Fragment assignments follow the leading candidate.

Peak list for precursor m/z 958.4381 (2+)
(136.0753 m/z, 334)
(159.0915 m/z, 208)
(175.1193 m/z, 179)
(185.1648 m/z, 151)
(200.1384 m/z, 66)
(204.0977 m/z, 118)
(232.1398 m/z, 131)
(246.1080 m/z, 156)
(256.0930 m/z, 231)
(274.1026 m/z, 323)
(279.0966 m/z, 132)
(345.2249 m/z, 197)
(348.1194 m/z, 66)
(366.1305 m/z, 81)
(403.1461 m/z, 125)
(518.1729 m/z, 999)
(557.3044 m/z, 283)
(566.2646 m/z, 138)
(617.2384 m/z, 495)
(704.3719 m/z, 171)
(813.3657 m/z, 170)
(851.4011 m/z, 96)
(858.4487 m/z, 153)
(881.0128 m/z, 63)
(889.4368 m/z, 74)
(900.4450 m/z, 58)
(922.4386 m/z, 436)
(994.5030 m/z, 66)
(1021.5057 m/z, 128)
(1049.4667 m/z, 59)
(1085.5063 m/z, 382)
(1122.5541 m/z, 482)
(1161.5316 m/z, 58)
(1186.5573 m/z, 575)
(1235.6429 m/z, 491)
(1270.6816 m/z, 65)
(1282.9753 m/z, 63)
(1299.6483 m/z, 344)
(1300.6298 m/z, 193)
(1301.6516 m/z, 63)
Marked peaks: 518.17 b4, 1186.56 y10, 617.24 b5, 1235.64 y11-CH4SO, 1122.55 y10-CH4SO, 922.44 y8, 1085.51 y9, 1299.65 y11, 136.08 Imm-Y, 274.10 b2, 557.30 y5, 256.09 b2-H2O, 345.22 y3, 175.12 y1, 704.37 y6, 813.37 b7-H2O, 246.11 a2, 858.45 y8-CH4SO, 232.14 y2, 1021.51 y9-CH4SO, 403.15 b3, 851.40 y7
Hits: {"[+57.0215]-SEEDVLTYAM[+15.9949]FPDIGR": "leaning, 65%", "SE[+57.0215]EDVLTYAM[+15.9949]FPDIGR": "doubtful, 10%"}
Too few site-determining ions to place the modification firmly.
Measured neutral mass: 1914.862 Da

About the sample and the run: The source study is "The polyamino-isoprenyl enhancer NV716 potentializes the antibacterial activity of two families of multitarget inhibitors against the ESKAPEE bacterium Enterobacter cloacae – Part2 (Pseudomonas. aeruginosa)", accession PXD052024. The analysed material came from Pseudomonas aeruginosa BWHPSA046. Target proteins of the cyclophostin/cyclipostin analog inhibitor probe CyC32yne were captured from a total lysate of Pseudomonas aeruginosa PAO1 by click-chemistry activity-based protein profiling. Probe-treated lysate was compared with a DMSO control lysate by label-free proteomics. Experimental condition: strain: PAO1; material: total cell lysate; extract: streptavidin enrichment of desthiobiotin-clicked proteins. The sample was digested using trypsin. Acquisition was done on Q Exactive Plus. Peaks come from MaxQuant's processed lists, in which most multiply charged fragments are given as 1+.